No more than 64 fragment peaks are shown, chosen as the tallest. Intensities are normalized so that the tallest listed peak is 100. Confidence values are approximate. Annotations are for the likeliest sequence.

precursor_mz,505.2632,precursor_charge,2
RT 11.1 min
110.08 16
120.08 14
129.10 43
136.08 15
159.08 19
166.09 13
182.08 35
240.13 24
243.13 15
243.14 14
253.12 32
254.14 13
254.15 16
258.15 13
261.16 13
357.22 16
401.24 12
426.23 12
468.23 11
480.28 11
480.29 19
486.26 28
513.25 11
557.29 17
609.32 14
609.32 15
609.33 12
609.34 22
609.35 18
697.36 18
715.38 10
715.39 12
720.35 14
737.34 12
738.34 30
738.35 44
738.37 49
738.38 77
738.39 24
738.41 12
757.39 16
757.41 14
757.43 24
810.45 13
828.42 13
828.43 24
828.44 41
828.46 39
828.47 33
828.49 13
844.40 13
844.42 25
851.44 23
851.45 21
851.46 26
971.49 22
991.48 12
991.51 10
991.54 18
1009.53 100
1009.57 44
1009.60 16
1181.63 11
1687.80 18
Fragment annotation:
  182.08 y(1) +Y
  253.12 y(2) +A
  480.28 y(4) +KV
  609.32 y(5) +E
  738.37 y(6) +E
  851.45 y(7) +I
  426.23 y(7)++
  159.08 b(2) +AS
  757.41 b(7)
  828.44 b(8) +A
  720.35 y(6)-H2O
  254.15 b(3)-H2O
  810.45 b(8)-H2O
  1009.53 prec
  357.22 int. EKV
  486.26 int. EEKV
Suggested sequence: ASIEEKVAY
Confidence: confident
Competing matches: none in contention
Modifications: none
Share of listed intensity explained: 31%
Backbone bonds with an ion: 6 of 8
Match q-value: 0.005
Observed mass: 1008.512 Da
Order not shown by the fragments: A1-S2, K6-V7

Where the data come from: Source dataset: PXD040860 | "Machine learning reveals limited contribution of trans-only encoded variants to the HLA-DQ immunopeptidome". The biological material was derived from Homo sapiens. Conditions of this sample: run type: fraction series; strain: IHW09072; material: HLA-homozygous B lymphoblastoid cells; medium: RPMI with 15% fetal bovine serum and sodium pyruvate; extract: HLA-DQ-bound peptides (SPVL3 antibody affinity eluate); fraction: RP-HPLC fraction 18. These are peptides measured without any protease digest. Source instrument: TripleTOF 5600.